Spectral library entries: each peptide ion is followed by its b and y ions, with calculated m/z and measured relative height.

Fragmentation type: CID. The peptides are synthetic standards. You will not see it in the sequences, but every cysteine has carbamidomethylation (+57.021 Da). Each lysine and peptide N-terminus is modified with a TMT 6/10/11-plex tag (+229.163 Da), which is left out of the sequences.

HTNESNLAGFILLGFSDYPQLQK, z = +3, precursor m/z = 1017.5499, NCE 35
356.185; I=2 "b4++"
376.276; I=23 "y1"
421.768; I=5 "y5++"
456.722; I=5 "b6++"
468.277; I=2 "b2"
503.300; I=5 "y6++"
504.334; I=11 "y2"
513.264; I=14 "b7++"
548.783; I=11 "b8++"
560.814; I=2 "y7++"
577.294; I=27 "b9++"
582.320; I=4 "b3"
604.330; I=9 "y8++"
617.418; I=5 "y3"
650.828; I=45 "b10++"
677.864; I=5 "y9++"
706.375; I=5 "y10++"
707.370; I=61 "b11++"
711.362; I=5 "b4"
745.477; I=7 "y4"
762.917; I=5 "y11++"
763.912; I=36 "b12++"
798.394; I=5 "b5"
819.459; I=9 "y12++"
820.454; I=45 "b13++"
842.530; I=89 "y5"
848.965; I=29 "b14++"
876.001; I=7 "y13++"
912.437; I=12 "b6"
922.499; I=27 "b15++"
949.535; I=5 "y14++"
966.015; I=27 "b16++"
978.046; I=12 "y15++"
1005.593; I=16 "y6"
1023.528; I=14 "b17++"
1025.521; I=5 "b7"
1070.106; I=4 "y17++"
1096.558; I=16 "b8"
1105.060; I=100 "b18++"
1120.620; I=30 "y7"
1127.128; I=5 "y18++"
1153.580; I=12 "b9"
1170.644; I=4 "y19++"
1207.652; I=25 "y8"
1217.616; I=11 "b20++"
1235.165; I=5 "y20++"
1274.158; I=7 "b21++"
1292.186; I=4 "y21++"
1300.648; I=11 "b10"
1338.187; I=16 "b22++"
1342.710; I=2 "y22++"
1354.720; I=11 "y9"
1411.742; I=25 "y10"
1413.732; I=14 "b11"
1524.826; I=4 "y11"
1526.816; I=4 "b12"
1637.910; I=4 "y12"
1639.901; I=4 "b13"
1696.922; I=2 "b14"

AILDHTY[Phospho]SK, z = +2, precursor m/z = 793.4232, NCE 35
301.207; I=9 "b1"
376.276; I=6 "y1"
414.291; I=20 "b2"
463.308; I=5 "y2"
472.726; I=2 "y5++"
527.375; I=16 "b3"
586.781; I=2 "y7++"
642.402; I=100 "b4"
643.323; I=30 "y8++"
706.337; I=11 "y3"
779.461; I=7 "b5"
807.385; I=12 "y4"
880.509; I=4 "b6"
944.444; I=80 "y5"
1059.471; I=11 "y6"
1123.539; I=1 "b7"
1172.555; I=12 "y7"
1210.571; I=2 "b8"
1285.639; I=4 "y8"

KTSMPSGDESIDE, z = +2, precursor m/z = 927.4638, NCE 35
545.820; I=3 "b6++"
574.331; I=2 "b7++"
587.428; I=5 "b1"
631.844; I=63 "b8++"
688.476; I=2 "b2"
696.366; I=28 "b9++"
739.882; I=30 "b10++"
775.508; I=5 "b3"
796.424; I=18 "b11++"
853.937; I=100 "b12++"
906.548; I=24 "b4"
948.379; I=9 "y9"
1079.420; I=2 "y10"
1090.633; I=2 "b6"
1147.655; I=1 "b7"
1262.682; I=4 "b8"
1391.724; I=2 "b9"
1478.756; I=2 "b10"

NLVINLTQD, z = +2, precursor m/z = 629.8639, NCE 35
262.103; I=22 "y2"
344.213; I=1 "b1"
363.151; I=40 "y3"
457.297; I=10 "b2"
476.235; I=12 "y4"
556.366; I=34 "b3"
590.278; I=34 "y5"
669.450; I=56 "b4"
703.362; I=20 "y6"
783.493; I=24 "b5"
802.430; I=4 "y7"
896.577; I=100 "b6"
915.515; I=1 "y8"
997.624; I=64 "b7"

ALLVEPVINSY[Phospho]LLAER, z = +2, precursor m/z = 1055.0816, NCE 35
301.207; I=5 "b1"
375.199; I=3 "y3"
414.291; I=44 "b2"
488.283; I=7 "y4"
523.239; I=6 "y8++"
527.375; I=55 "b3"
579.781; I=5 "y9++"
601.367; I=6 "y5"
626.444; I=46 "b4"
629.316; I=5 "y10++"
677.842; I=8 "y11++"
742.363; I=8 "y12++"
755.486; I=100 "b5"
791.897; I=9 "y13++"
844.396; I=8 "y6"
848.440; I=8 "y14++"
852.539; I=15 "b6"
904.982; I=13 "y15++"
931.428; I=45 "y7"
951.608; I=43 "b7"
1045.471; I=78 "y8"
1064.692; I=11 "b8"
1158.555; I=22 "y9"
1178.735; I=16 "b9"
1257.624; I=12 "y10"
1265.767; I=5 "b10"
1354.677; I=88 "y11"
1483.719; I=9 "y12"
1508.796; I=8 "b11"
1582.788; I=16 "y13"
1621.880; I=7 "b12"
1695.872; I=15 "y14"
1734.964; I=6 "b13"
1806.002; I=3 "b14"
1808.956; I=9 "y15"
1935.044; I=8 "b15"

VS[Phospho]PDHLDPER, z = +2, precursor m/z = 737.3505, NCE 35
329.239; I=4 "b1"
383.696; I=15 "y6++"
401.214; I=100 "y3"
496.237; I=10 "b2"
516.241; I=5 "y4"
629.325; I=5 "y5"
650.295; I=2 "b9++"
708.317; I=34 "b4"
766.384; I=52 "y6"
845.376; I=4 "b5"
958.460; I=5 "b6"
978.464; I=40 "y8"
1073.487; I=80 "b7"
1145.462; I=1 "y9"
1299.582; I=5 "b9"

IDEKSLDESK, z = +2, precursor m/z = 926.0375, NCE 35
343.254; I=6 "b1"
376.276; I=10 "y1"
458.281; I=27 "b2"
463.308; I=19 "y2"
587.324; I=5 "b3"
592.350; I=89 "y3"
630.366; I=17 "b7++"
632.879; I=17 "y7++"
694.887; I=4 "b8++"
697.401; I=78 "y8++"
707.377; I=10 "y4"
738.403; I=4 "b9++"
754.914; I=14 "y9++"
820.461; I=7 "y5"
907.493; I=18 "y6"
944.582; I=6 "b4"
1031.614; I=3 "b5"
1144.698; I=6 "b6"
1259.725; I=100 "b7"
1264.751; I=13 "y7"
1388.767; I=24 "b8"
1393.794; I=22 "y8"
1475.799; I=6 "b9"
1508.821; I=12 "y9"

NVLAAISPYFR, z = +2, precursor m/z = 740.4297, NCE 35
322.187; I=3 "y2"
344.213; I=70 "b1"
443.282; I=80 "b2"
485.251; I=1 "y3"
556.366; I=76 "b3"
582.303; I=30 "y4"
627.403; I=70 "b4"
669.336; I=51 "y5"
698.440; I=81 "b5"
782.420; I=34 "y6"
811.524; I=64 "b6"
853.457; I=61 "y7"
898.556; I=64 "b7"
924.494; I=93 "y8"
1037.578; I=100 "y9"
1136.646; I=50 "y10"
1158.672; I=10 "b9"
1305.740; I=11 "b10"

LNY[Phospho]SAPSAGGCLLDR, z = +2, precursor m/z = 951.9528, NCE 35
290.146; I=1 "y2"
343.254; I=15 "b1"
403.230; I=6 "y3"
431.216; I=2 "y8++"
457.297; I=11 "b2"
474.732; I=27 "y9++"
516.314; I=4 "y4"
558.777; I=3 "y11++"
602.293; I=6 "y12++"
676.345; I=6 "y5"
700.327; I=68 "b3"
723.808; I=2 "y13++"
733.366; I=15 "y6"
787.359; I=31 "b4"
790.388; I=29 "y7"
858.396; I=82 "b5"
861.425; I=29 "y8"
955.449; I=1 "b6"
1042.481; I=11 "b7"
1045.510; I=100 "y10"
1113.518; I=6 "b8"
1116.547; I=19 "y11"
1170.539; I=11 "b9"
1203.579; I=19 "y12"
1227.561; I=10 "b10"
1387.591; I=7 "b11"
1446.608; I=11 "y13"
1500.676; I=5 "b12"
1560.651; I=18 "y14"
1613.760; I=7 "b13"
1728.786; I=43 "b14"